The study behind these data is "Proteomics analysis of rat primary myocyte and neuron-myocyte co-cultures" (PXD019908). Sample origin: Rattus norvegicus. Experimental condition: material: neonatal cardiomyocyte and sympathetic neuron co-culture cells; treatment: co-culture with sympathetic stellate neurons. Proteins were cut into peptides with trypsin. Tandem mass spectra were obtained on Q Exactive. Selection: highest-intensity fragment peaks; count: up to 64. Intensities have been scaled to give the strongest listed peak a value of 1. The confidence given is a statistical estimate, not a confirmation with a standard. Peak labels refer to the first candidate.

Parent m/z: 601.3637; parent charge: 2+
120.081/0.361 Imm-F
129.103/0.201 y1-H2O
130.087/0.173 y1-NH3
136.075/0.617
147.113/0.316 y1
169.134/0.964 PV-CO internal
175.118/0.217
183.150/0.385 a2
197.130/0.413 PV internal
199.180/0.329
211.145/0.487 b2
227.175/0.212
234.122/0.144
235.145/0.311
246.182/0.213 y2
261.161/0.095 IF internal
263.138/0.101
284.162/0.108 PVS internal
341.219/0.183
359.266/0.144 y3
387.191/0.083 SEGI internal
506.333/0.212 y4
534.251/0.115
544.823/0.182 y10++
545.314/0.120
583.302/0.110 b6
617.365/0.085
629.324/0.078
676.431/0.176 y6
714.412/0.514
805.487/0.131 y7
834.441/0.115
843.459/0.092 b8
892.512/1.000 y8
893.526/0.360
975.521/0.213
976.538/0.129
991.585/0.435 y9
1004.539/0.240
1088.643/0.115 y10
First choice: LPVSEGIFLVK
Posterior probability: 99%
Molecular formula: C58H96N12O15
Calculated monoisotopic mass: 1200.7118 Da
Error: +0.9 ppm
Backbone bonds with an ion: 10 of 10
Protein: Alpha-mannosidase (Man2b1, F7FG85)
Residues: 539-549
Order taken from the database: none